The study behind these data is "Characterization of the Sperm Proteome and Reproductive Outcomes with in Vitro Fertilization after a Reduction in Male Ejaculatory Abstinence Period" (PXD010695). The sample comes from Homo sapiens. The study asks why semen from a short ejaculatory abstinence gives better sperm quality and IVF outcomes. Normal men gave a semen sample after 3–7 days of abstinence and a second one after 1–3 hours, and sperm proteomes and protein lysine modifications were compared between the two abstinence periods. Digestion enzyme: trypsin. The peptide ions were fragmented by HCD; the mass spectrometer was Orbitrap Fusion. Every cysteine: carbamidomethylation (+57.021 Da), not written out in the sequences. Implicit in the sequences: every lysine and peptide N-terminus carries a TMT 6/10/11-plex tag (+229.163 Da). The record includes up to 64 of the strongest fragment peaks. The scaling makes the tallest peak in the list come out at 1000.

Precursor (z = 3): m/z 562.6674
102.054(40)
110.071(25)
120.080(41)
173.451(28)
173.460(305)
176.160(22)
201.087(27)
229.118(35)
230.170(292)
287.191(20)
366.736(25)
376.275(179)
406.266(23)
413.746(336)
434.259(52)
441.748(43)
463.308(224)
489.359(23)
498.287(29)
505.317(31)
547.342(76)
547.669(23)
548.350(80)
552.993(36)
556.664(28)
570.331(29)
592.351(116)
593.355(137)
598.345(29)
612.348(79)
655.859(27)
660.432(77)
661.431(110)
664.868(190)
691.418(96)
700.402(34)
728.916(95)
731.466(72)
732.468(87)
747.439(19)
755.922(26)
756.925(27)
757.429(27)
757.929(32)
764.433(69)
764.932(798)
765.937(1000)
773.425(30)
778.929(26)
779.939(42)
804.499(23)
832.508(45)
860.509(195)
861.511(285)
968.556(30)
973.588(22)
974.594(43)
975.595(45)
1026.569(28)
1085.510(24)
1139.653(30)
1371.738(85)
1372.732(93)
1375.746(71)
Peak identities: {"376.28": "y1", "463.31": "y2", "592.35": "y3", "691.42": "y4", "804.50": "y5", "1026.57": "y7", "1139.65": "y8", "570.33": "y8++", "700.40": "y10++", "287.19": "b1", "434.26": "b2", "547.34": "b3", "660.43": "b4", "731.47": "b5", "406.27": "a2", "556.66": "p-H2O+++", "102.05": "immonium E", "120.08": "immonium F", "230.17": "tag ion"}
Putative IDs:
1. GFIIAEIVESK with a sodium ion in place of a proton (+21.982 Da); the site is not settled 0.90
Taxon: Homo sapiens | Precursor neutral mass: 1684.980 Da